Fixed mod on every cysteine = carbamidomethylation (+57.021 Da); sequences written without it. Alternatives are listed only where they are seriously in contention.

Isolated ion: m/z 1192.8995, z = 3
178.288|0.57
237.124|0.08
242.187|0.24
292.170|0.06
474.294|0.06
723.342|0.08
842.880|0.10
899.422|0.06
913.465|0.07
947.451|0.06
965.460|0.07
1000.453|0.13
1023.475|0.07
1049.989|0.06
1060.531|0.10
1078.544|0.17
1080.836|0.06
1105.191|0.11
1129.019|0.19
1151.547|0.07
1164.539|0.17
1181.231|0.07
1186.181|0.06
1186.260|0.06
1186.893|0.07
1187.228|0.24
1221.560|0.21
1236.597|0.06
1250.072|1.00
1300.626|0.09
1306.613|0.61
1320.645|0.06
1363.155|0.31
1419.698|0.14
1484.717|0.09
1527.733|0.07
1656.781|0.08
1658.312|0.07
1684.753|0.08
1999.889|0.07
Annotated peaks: 474.294 y4, 913.465 y7, 1236.597 y10, 1684.753 y14, 842.880 y14++, 899.422 y15++, 1999.889 y17, 1000.453 y17++, 1049.989 y18++, 1129.019 y20++, 1164.539 y21++, 1221.560 y22++, 1250.072 y23++, 1306.613 y24++, 1363.155 y25++, 1419.698 y26++, 1527.733 y28++, 1656.781 y31++, 965.460 b9, 1078.544 b10, 1320.645 b13, 242.187 y2-H2O, 947.451 b9-H2O, 1060.531 b10-H2O, 237.124 a2, 1186.893 precursor-H2O+++, 1187.228 precursor-NH3+++
Peptide: TYGSNSELLLGNAGTVSDLGEDFGHEFYEAE(+14.02)LK, probability 0.85; else other, probability 0.15
Formula: C158H234N38O57 | Mass error: +5.2 ppm | Matched intensity: 76% | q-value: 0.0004 | Protein: Aerobic glycerol-3-phosphate dehydrogenase (glpD, P13035) | Protein positions: 420-452 | Precursor neutral mass: 3575.677 Da | Residues whose order the peaks leave open: T1-Y2, G3-N5, S6-E7, G14-T15, S17-D18, G20-F23, G24-E26, F27-E29, A30-K33

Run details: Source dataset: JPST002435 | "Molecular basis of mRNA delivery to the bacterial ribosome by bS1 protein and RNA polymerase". Sample source (organism): Escherichia coli. The sample: fraction: peptide SEC fraction 6. Enzyme: trypsin. MS instrument: Orbitrap Fusion Lumos | fragmentation: HCD.